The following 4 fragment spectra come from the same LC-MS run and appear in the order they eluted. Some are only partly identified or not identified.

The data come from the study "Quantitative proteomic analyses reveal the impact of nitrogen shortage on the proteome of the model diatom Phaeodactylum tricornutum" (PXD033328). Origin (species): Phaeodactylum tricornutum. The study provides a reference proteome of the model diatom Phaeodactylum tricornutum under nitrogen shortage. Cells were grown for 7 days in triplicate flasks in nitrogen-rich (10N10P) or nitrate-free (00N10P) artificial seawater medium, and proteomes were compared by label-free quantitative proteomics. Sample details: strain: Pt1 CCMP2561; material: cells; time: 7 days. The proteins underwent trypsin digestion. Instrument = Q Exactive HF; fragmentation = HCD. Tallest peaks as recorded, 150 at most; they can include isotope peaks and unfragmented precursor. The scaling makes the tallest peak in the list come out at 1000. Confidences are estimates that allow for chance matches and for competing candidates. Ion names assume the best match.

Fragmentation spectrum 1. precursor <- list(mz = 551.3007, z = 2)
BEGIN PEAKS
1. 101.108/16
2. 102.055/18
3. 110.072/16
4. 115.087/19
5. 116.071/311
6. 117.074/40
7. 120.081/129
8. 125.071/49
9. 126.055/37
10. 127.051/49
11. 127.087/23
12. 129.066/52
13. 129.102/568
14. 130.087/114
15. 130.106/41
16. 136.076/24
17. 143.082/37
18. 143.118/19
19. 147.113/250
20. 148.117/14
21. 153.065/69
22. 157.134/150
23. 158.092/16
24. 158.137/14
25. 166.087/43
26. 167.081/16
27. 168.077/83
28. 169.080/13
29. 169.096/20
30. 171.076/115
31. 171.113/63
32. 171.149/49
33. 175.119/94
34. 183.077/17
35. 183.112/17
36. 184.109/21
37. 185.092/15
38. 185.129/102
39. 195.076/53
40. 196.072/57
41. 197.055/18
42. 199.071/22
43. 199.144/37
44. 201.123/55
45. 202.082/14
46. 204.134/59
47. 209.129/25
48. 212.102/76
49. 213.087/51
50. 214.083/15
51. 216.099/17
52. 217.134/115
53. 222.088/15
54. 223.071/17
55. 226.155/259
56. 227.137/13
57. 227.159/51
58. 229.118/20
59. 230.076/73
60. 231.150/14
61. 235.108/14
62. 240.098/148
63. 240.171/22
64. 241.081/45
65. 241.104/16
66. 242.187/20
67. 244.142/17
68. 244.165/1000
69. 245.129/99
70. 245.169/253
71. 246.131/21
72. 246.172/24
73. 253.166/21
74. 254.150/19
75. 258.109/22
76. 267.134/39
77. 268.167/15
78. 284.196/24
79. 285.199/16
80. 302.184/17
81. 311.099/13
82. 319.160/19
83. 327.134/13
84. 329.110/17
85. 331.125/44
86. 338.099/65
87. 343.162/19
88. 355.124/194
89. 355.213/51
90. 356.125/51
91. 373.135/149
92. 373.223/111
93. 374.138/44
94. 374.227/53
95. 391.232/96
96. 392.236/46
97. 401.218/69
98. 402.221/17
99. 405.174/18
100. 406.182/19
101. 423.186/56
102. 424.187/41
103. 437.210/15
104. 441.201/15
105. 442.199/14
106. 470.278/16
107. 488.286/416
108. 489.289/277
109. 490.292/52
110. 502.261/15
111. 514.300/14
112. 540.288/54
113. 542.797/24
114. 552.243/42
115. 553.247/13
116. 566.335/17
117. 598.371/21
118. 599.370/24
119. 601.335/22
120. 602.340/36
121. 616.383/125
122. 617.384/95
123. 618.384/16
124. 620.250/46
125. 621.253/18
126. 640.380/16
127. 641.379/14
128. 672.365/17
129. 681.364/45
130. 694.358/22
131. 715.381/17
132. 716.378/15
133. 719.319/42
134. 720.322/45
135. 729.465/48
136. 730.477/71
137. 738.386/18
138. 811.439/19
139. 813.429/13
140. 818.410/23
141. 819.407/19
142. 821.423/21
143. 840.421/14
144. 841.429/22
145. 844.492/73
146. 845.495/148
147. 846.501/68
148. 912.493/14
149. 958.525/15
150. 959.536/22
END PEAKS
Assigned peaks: 147.11: y1+ +K; 244.17: y2+ +P; 391.23: y3+ +F; 488.29: y4+ +P; 616.38: y5+ +K; 729.47: y6+ +I; 844.49: y7+ +D; 258.11: b2+ +[Acetyl]-TN; 373.14: b3+ +D; 129.10: y1-H2O+; 130.09: y1-NH3+; 226.16: y2-H2O+; 227.14: y2-NH3+; 373.22: y3-H2O+; 470.28: y4-H2O+; 240.10: b2-H2O+; 241.08: b2-NH3+; 355.12: b3-H2O+; 840.42: b7-H2O+; 116.07: a1+; 201.12: internal DI-CO; 202.08: internal ND-CO; 217.13: internal PF-CO; 229.12: internal DI; 230.08: internal ND; 242.19: internal IK; 245.13: internal PF; 343.16: internal NDI; 101.11: imm(K); 120.08: imm(F); 117.07: a1+ 13C; 130.11: y1-H2O+ 13C; 148.12: y1+ 13C; 227.16: y2-H2O+ 13C; 241.10: b2-H2O+ 13C; 245.17: y2+ 13C; 246.13: internal PF 13C; 246.17: y2+ 13C2; 356.13: b3-H2O+ 13C; 374.14: b3+ 13C; 374.23: y3-H2O+ 13C; 392.24: y3+ 13C; 489.29: y4+ 13C; 490.29: y4+ 13C2; 617.38: y5+ 13C; 618.38: y5+ 13C2
Hits:
* [Acetyl]-TNDIKPFPK (high, 90%)
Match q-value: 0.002
Protein: Photosystem II Psb31 protein domain-containing protein (PTTT1_LOCUS8987, A0A8J9SXJ5)

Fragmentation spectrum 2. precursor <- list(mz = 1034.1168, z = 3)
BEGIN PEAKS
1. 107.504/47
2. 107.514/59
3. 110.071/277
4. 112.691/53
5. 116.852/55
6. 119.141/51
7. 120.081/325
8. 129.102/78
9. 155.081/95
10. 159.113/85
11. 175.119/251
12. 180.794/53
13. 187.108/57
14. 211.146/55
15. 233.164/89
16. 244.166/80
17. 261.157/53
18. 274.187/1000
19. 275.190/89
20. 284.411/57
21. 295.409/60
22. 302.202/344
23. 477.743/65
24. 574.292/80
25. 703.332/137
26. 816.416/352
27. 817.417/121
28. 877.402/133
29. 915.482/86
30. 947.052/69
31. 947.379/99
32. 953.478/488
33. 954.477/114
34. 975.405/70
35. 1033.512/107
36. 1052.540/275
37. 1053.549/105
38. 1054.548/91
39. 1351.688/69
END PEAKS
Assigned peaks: 175.12: y1+ +R; 274.19: y2+ +V; 574.29: y5+ +NAD; 703.33: y6+ +E; 816.42: y7+ +L; 953.48: y8+ +H; 1052.54: y9+ +V; 1351.69: y12+ +AEV; 261.16: b2+ +FL; 233.16: a2+; 155.08: internal PG; 110.07: imm(H); 120.08: imm(F); 275.19: y2+ 13C; 817.42: y7+ 13C; 954.48: y8+ 13C; 1053.55: y9+ 13C; 1054.55: y9+ 13C2
Hits:
* FLPGSAM[Oxidation]EC[Carbamidomethyl]DYDEDTAEVVHLENADVR selected as M+2 (high, 90%)
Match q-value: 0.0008
Protein: J domain-containing protein (PTTT1_LOCUS18631, A0A8J9SKD5)

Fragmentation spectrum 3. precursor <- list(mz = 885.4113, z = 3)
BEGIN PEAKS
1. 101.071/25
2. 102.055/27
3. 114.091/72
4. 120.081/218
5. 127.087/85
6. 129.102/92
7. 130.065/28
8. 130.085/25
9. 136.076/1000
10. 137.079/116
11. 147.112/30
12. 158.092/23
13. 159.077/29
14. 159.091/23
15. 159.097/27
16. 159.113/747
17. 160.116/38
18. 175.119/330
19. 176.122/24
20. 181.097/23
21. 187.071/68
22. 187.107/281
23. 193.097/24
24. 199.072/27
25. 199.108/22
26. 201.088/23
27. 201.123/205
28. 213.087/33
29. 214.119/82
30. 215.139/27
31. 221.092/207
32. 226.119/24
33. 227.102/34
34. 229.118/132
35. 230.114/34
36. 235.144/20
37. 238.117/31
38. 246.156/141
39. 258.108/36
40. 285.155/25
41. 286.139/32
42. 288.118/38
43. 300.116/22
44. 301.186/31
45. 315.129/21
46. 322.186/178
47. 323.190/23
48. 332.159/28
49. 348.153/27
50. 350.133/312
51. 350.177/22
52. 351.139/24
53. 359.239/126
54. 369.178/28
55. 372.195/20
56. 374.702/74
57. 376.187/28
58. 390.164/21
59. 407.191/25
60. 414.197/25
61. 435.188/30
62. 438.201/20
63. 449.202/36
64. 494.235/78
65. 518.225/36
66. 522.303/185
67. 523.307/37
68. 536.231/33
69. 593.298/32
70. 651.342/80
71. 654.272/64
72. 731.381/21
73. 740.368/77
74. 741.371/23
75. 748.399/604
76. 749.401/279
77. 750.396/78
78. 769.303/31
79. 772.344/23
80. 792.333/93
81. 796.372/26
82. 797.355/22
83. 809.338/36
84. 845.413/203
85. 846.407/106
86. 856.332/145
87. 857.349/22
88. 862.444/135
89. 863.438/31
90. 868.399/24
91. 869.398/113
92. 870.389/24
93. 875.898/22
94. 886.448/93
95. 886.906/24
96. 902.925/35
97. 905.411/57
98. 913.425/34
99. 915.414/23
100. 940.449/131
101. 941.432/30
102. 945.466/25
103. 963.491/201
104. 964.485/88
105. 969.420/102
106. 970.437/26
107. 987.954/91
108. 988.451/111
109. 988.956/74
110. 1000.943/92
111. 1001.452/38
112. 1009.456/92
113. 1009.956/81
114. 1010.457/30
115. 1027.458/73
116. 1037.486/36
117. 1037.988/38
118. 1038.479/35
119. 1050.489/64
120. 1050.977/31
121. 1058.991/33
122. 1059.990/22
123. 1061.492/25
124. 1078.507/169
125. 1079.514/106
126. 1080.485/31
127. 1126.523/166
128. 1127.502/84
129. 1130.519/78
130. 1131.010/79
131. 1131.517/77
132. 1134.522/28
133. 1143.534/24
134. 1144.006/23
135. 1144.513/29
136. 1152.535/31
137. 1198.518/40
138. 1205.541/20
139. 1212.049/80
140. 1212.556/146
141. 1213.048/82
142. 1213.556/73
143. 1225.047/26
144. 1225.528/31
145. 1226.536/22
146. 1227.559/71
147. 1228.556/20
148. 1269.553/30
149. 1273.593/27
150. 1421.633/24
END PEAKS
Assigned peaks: nothing assigned
Hits: unidentified

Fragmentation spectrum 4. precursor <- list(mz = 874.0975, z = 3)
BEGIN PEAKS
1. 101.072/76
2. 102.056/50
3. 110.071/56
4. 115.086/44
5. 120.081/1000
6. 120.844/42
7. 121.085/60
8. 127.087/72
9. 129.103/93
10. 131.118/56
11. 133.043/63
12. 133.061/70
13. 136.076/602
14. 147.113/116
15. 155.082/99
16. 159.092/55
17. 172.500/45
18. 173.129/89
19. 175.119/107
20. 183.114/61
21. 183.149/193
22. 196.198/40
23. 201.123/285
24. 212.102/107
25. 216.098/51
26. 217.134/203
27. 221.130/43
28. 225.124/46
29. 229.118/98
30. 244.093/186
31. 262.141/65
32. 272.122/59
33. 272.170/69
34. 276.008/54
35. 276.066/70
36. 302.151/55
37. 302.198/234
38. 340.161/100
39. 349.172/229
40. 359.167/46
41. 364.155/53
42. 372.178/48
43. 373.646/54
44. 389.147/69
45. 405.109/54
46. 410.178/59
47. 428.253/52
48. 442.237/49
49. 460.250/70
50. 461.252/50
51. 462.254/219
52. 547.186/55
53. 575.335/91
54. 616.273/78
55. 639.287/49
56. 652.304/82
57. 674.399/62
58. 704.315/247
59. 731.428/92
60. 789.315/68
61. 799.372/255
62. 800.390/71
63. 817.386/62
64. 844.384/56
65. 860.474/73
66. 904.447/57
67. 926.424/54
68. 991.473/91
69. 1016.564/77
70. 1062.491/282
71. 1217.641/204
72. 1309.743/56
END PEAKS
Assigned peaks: 147.11: y1+ +K; 262.14: y2+ +D; 349.17: y3+ +S; 462.25: y4+ +L; 575.34: y5+ +I; 674.40: y6+ +V; 731.43: y7+ +G; 860.47: y8+ +E; 1016.56: y10+ +GV; 1217.64: y13+ +GGS; 389.15: b3+ +IC[Carbamidomethyl]D; 789.32: b7+; 129.10: y1-H2O+; 272.12: internal EAA; 302.15: internal GPF; 405.11: internal C[Carbamidomethyl]DE; 101.07: imm(Q); 102.06: imm(E); 120.08: imm(F); 133.04: imm(C(cam)); 121.09: imm(F) 13C
Hits:
* IC[Carbamidomethyl]DEAAEAIQGPFGGSGVEGVILSDK selected as M+1 (high, 90%)
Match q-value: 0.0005
Protein: glutamate synthase (ferredoxin) (GltX, B7GAZ5)